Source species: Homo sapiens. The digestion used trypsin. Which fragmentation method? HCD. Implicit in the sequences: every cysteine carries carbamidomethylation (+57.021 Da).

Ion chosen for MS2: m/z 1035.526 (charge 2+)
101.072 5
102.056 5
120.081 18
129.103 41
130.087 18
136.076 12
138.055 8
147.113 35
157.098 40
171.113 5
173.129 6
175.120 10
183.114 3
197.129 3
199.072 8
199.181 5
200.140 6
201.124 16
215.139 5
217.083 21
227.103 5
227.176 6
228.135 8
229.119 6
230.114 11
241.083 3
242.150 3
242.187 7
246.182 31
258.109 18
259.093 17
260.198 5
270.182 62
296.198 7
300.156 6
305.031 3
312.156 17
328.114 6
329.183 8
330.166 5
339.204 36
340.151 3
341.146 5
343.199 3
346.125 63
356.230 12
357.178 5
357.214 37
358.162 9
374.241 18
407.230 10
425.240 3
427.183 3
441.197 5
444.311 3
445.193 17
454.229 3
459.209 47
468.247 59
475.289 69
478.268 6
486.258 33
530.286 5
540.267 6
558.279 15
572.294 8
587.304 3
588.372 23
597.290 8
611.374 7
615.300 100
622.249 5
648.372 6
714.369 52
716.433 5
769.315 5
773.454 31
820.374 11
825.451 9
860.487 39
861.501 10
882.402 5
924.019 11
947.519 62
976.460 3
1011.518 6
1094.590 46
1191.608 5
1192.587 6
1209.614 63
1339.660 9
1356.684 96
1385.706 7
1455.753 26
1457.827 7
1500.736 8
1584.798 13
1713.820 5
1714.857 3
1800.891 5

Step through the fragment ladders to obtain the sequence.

A neutral mass of 2069.037 Da follows from the precursor at m/z 1035.526 with charge 2+.

We read the y series from the C-terminus, starting from water plus a proton (19.018):
y1 147.113: +128.095 = K
y2 246.182: +99.069 = V
y3 374.241: +128.059 = Q
y4 475.289: +101.048 = T
y5 588.372: +113.083 = L/I
y6 716.433: +128.061 = Q
y7 773.454: +57.021 = G
y8 860.487: +87.033 = S
y9 947.519: +87.032 = S
y10 1094.590: +147.071 = F
y11 1209.614: +115.024 = D
y12 1356.684: +147.070 = F
y13 1455.753: +99.069 = V
y14 1584.798: +129.045 = E
Remaining mass between the last y ion and MH+: 485.25 = an unread stretch

b-ion series, N-terminus onward, starting at 1.007 (a proton):
b(n) 157.098: +156.091 = a gap that fits R, or G + V (order open)
b(n) 270.182: +113.084 = L/I
b(n) 357.214: +87.032 = S
b(n) 486.258: +129.044 = E
b(n) 615.300: +129.042 = E
b(n) 714.369: +99.069 = V
b(n) 976.460: +262.091 = a gap that fits D + F, or M + M (order open)

These steps get as far as [156.091]LSEEVFDFSSGQLTQVK, leaving the gaps open. Leu and Ile weigh the same, so both are written L.

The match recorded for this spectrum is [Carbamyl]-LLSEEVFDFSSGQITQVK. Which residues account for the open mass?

156.091 Da is [Carbamyl]-L, whose residues add up to 156.090.
Calculated mass 2069.032 Da; observed 2069.037 Da.

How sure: firm
Ions assigned: 101.072 is immonium Q | 102.056 is immonium E | 120.081 is immonium F | 129.103 is a1 | 130.087 is y1-NH3 | 147.113 is y1 | 157.098 is b1 | 173.129 is internal-LS-CO | 183.114 is internal-LS-H2O | 197.129 is internal-IT-H2O | 199.072 is internal-SE-H2O | 200.140 is internal-QV-CO | 201.124 is internal-LS | 215.139 is internal-IT | 217.083 is internal-SE | 228.135 is internal-QV | 229.119 is internal-EV | 230.114 is internal-TQ | 241.083 is internal-EE-H2O | 242.150 is internal-QI | 242.187 is a2 | 246.182 is y2 | 259.093 is internal-EE | 270.182 is b2 | 312.156 is internal-LSE-H2O | 328.114 is internal-SEE-H2O | 329.183 is internal-TQV | 330.166 is internal-LSE | 339.204 is b3-H2O | 340.151 is internal-EEV-H2O | 343.199 is internal-QIT | 346.125 is internal-SEE | 356.230 is y3-H2O | 357.214 is b3 | 358.162 is internal-EEV | 374.241 is y3 | 445.193 is internal-SEEV | 459.209 is internal-LSEE | 468.247 is b4-H2O | 475.289 is y4 | 486.258 is b4 | 587.304 is a5 | 588.372 is y5 | 597.290 is b5-H2O | 615.300 is b5 | 714.369 is b6 | 716.433 is y6 | 773.454 is y7 | 860.487 is y8 | 947.519 is y9 | 976.460 is b8 | 1094.590 is y10 | 1191.608 is y11-H2O | 1192.587 is y11-NH3 | 1209.614 is y11 | 1339.660 is y12-NH3 | 1356.684 is y12 | 1455.753 is y13 | 1584.798 is y14